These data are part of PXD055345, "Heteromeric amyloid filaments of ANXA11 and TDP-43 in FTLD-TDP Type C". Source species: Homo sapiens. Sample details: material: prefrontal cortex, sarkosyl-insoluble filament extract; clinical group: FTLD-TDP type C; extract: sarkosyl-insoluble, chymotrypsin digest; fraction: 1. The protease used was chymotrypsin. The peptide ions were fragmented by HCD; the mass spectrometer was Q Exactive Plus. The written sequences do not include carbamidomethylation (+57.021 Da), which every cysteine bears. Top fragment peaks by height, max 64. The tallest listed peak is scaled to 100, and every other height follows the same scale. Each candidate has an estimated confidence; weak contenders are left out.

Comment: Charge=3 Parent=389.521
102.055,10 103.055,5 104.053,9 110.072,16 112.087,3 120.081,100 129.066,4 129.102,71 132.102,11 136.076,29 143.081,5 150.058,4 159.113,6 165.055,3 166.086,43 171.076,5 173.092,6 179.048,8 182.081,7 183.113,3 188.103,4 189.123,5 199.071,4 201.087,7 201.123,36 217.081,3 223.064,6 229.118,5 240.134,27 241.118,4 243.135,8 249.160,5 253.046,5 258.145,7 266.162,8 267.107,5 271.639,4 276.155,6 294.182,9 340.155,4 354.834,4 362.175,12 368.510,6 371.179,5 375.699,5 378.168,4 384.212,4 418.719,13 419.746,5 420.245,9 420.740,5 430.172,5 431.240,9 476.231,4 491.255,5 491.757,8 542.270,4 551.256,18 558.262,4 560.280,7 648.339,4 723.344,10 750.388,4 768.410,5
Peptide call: NTDLYEHKF - very high
Modifications: none
Calculated monoisotopic mass: 1165.5404 Da
Explained intensity: 42%
Bonds covered: 7 of 8
Species: Homo sapiens
Order taken from the database: N1-T2
Fragment assignments: 102.055 imm. E | 110.072 imm. H | 120.081 imm. F | 136.076 imm. Y | 166.086 y1 | 188.103 a2 | 199.071 b2-17 | 271.639 y4-18^2 | 294.182 y2 | 362.175 y5^2 | 418.719 y6^2 | 430.172 int(YEH) | 431.240 y3 | 476.231 y7^2 | 542.270 y4-18 | 560.280 y4 | 723.344 y5